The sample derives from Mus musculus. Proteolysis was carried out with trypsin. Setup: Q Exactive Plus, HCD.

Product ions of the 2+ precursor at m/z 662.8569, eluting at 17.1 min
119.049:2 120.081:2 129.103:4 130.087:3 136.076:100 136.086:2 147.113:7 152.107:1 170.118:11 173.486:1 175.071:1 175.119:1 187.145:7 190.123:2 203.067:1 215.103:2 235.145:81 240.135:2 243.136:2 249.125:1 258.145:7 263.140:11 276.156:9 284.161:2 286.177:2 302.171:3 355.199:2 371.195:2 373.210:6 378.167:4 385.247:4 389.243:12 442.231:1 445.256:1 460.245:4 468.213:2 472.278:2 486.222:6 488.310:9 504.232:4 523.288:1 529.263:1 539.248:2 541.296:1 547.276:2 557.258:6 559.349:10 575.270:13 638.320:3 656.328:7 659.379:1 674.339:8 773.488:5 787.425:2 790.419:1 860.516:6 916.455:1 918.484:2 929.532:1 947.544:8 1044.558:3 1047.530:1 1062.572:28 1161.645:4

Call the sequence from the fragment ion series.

Given a precursor m/z of 662.8569 and a charge of 2+, the neutral mass equals 1323.699 Da.

We read the y series from the C-terminus, starting from water plus a proton (19.018):
y1 147.113: +128.095 = K
y2 276.156: +129.043 = E
y3 389.243: +113.087 = L/I
y4 488.310: +99.067 = V
y5 559.349: +71.039 = A
y ion 773.488: +214.139 = a gap that could be L/I + T
y ion 860.516: +87.028 = S
y ion 947.544: +87.028 = S
y ion 1062.572: +115.028 = D
y ion 1161.645: +99.073 = V
Mass difference, last y ion to MH+: 163.06 = Y

b ions read from the N-terminal end; the starting point is a proton (1.007):
b2 263.140: +262.133 = a gap that could be V + Y
b3 378.167: +115.027 = D

Result: YVDSS[214.139]AVLEK, incomplete where a mass is shown. L = Leu or Ile.

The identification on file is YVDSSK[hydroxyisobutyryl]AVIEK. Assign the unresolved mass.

214.139: K[hydroxyisobutyryl], 214.132 by calculation
Total: 1323.692 Da calculated, 1323.699 Da from the precursor.

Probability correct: 90%
Assigned peaks:
147.113 → y1
276.156 → y2
389.243 → y3
488.310 → y4
559.349 → y5
773.488 → y6
860.516 → y7
947.544 → y8
1062.572 → y9
1161.645 → y10
263.140 → b2
378.167 → b3
129.103 → y1-H2O
130.087 → y1-NH3
258.145 → y2-H2O
929.532 → y8-H2O
1044.558 → y9-H2O
235.145 → a2
175.071 → int SS
203.067 → int DS
215.103 → int VD
243.136 → int IE
284.161 → int SK[hydroxyisobutyryl]-H2O
286.177 → int K[hydroxyisobutyryl]A
302.171 → int SK[hydroxyisobutyryl]
355.199 → int SK[hydroxyisobutyryl]A-H2O
373.210 → int SK[hydroxyisobutyryl]A
385.247 → int K[hydroxyisobutyryl]AV
460.245 → int SSK[hydroxyisobutyryl]A
472.278 → int SK[hydroxyisobutyryl]AV
504.232 → int DSSK[hydroxyisobutyryl]
136.076 → immonium Y